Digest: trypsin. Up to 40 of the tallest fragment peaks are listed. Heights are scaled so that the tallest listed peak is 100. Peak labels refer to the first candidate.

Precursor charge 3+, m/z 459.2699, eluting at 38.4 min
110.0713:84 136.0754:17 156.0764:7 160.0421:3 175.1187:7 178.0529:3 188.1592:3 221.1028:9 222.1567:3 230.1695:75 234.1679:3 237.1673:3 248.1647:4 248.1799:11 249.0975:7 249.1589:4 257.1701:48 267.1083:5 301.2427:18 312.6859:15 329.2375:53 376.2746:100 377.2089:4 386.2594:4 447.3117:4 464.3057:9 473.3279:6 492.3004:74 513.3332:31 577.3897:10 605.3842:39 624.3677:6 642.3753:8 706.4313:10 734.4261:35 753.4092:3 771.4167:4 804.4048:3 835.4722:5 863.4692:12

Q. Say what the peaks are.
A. 376.27 = y1 +K(+229.16); 513.33 = y2 +H; 257.17 = y2^2; 642.38 = y3 +E; 771.42 = y4 +E; 329.24 = b1 +(+229.16)-V; 492.30 = b2 +Y; 605.38 = b3 +L; 734.43 = b4 +E; 863.47 = b5 +E; 624.37 = y3-H2O; 312.69 = y3-H2O^2; 753.41 = y4-H2O; 377.21 = y4-H2O^2; 301.24 = a1; 464.31 = a2; 577.39 = a3; 706.43 = a4; 835.47 = a5; 249.10 = int. EH-H2O; 267.11 = int. EH; 110.07 = immonium H; 136.08 = immonium Y; 230.17 = whole tag

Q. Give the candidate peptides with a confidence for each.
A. {"(+229.16)-VYLEEHK(+229.16)": "99%"}

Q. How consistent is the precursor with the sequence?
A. From the calculated m/z, 459.2710, an error of -2.5 ppm follows.